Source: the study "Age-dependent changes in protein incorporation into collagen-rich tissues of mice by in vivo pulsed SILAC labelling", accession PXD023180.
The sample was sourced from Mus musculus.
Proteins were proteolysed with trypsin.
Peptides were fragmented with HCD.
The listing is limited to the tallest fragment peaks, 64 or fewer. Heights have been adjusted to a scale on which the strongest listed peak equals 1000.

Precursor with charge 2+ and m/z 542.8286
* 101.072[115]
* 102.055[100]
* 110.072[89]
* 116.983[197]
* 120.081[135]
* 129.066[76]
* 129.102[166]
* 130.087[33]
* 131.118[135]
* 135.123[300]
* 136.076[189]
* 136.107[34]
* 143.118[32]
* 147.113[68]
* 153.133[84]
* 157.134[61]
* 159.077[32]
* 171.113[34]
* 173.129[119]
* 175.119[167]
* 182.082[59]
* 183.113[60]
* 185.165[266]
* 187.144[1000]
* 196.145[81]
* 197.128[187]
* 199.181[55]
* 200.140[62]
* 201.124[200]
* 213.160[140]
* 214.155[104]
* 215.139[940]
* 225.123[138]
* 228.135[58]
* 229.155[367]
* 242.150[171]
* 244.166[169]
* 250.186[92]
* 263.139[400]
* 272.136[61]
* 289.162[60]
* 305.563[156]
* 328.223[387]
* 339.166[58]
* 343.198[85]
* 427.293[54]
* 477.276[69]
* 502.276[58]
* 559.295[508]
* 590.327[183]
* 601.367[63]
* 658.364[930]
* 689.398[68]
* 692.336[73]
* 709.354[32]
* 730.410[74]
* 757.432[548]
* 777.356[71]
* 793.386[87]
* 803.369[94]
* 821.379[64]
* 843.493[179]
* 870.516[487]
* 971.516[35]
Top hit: TLLVVGNVNR [99%]
Elemental formula: C47H85N15O14; Error: +2.4 ppm; Backbone bonds with an ion: 7 of 9; Protein match: Titin (Ttn, A2ASS6); Taxon: Mus musculus; Cleavage: one end was not made by the enzyme
Assignments:
  175.119 y1
  289.162 y2
  502.276 y4
  559.295 y5
  658.364 y6
  757.432 y7
  870.516 y8
  215.139 b2
  328.223 b3
  427.293 b4
  272.136 y2-NH3
  197.128 b2-H2O
  187.144 a2
  185.165 internal-LV-CO
  213.160 internal-LV